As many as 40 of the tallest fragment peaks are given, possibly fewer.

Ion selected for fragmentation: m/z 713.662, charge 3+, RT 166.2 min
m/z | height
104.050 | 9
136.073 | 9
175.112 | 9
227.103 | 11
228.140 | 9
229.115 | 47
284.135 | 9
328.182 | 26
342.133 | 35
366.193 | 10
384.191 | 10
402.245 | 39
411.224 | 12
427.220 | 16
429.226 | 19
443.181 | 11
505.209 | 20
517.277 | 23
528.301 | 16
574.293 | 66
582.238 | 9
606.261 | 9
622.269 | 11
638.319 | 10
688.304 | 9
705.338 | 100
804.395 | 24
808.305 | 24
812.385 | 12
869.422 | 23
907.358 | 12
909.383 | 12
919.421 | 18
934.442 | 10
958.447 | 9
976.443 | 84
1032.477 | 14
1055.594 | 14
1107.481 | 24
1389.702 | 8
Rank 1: VEVVTPEDYMGDVMGDLNR - near certain, 98%
Modifications: none; Chemical formula: C90H143N23O33S2; Intensity explained: 66%; Cleavages seen: 12 of 18; Precursor neutral mass: 2137.964 Da; Residues the ladder does not order: V1-E2, V4-T5, P6-D8, L17-R19
Peak labels: y6 = 705.338, y9 = 976.443, y5 = 574.293, b2 = 229.115, y3 = 402.245, b3 = 328.182, y7 = 804.395, y10 = 1107.481, y4 = 517.277, b8 = 869.422, y8 = 919.421, b5 = 528.301, b9 = 1032.477, int(PE) = 227.103, M immonium = 104.050, Y immonium = 136.073, y6-NH3 = 688.304, y9-H2O = 958.447

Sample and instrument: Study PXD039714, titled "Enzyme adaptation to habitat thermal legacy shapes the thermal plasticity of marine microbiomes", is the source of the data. Experimental condition: organism: marine sediment microbial community; material: marine sediment proteome. The enzyme used for digestion was trypsin. The experiment used TripleTOF 5600 as its mass spectrometer.